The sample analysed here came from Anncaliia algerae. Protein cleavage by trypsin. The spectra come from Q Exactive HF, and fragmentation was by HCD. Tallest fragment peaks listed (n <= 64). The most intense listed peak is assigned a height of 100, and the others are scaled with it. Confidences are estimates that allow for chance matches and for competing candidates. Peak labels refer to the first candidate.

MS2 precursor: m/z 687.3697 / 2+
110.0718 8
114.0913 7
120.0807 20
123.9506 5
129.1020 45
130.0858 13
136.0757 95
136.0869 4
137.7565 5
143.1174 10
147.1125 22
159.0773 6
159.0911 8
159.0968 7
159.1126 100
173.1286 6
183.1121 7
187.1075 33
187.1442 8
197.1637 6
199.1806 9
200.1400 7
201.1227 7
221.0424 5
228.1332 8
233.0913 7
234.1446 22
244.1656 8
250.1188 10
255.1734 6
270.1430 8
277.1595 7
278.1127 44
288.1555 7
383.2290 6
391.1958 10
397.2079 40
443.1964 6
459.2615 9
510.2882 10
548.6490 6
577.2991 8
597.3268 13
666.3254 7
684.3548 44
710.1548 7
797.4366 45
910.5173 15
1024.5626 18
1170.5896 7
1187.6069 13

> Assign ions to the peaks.
y1 +K (147.11); y2 +S (234.14); y3 +Y (397.21); y4 +I (510.29); y5 +S (597.33); y6 +S (684.35); y7 +I (797.44); y8 +L (910.52); y9 +N (1024.56); b2 +SV (187.11); b5 +YNL (577.30); y1-18 (129.10); y1-17 (130.09); y10-17 (1170.59); a2 (159.11); IS-28 internal (173.13); IS-18 internal (183.11); NL-28 internal (200.14); IS internal (201.12); NL internal (228.13); YN-28 internal (250.12); ISS-18 internal (270.14); YN internal (278.11); ISS internal (288.16); YNL internal (391.20); imm(Y) (136.08)

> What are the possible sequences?
SVYNLISSIYSK
Confidence in the match: very high

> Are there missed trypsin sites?
The peptide contains none.

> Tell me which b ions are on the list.
b2 and b5.

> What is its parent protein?
Protein transport protein SEC31 (H312_02956, A0A059EXL3), residues 369 to 380.

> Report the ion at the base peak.
m/z 159.1126 is due to a2, that is, the first 2 residues (SV), charge 1+, minus CO.